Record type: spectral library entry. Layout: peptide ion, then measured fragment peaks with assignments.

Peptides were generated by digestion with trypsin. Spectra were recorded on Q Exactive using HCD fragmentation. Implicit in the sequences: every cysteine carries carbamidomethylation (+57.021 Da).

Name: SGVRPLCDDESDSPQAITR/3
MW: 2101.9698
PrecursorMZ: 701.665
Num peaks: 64
115.087 97
136.075 118
138.055 47
145.061 58 b2
173.129 76
175.071 53 SD-CO internal
175.118 243 y1
183.149 55
185.129 63 AI internal
198.123 48
203.066 118 SD internal
207.612 65
226.118 166 b3-H2O
231.061 83 DD internal
235.074 61
235.143 110
244.129 52 b3
245.075 75 DE internal
263.138 49
276.064 48 CD internal
276.166 306 y2
297.154 83 PQA internal
332.162 64
334.689 103 y6-NH3++
336.119 49
343.203 452 y6++
345.223 61
385.701 61 b7++
389.248 151 y3
391.091 115 CDD internal
400.229 385 b4
460.288 366 y4
493.251 213
500.727 102 b9++
528.285 90
565.247 65 b10++
571.318 66 y5-NH3
582.369 119 a6
588.347 239 y5
601.230 84 PLCDD internal
605.322 52
610.367 346 b6
679.383 60
685.398 999 y6
742.401 49 a7
753.399 563
770.395 106 b7
772.427 465 y7
869.460 51
885.425 197 b8
886.416 79
887.460 349 y8
888.450 249
956.473 54 y9-H2O
974.490 323 y9
985.490 268
1000.446 393 b9
1072.522 188
1085.500 57
1103.529 63 y10
1129.491 174 b10
1139.571 106
1331.540 117 b12
1418.578 104 b13
Certainty: 99%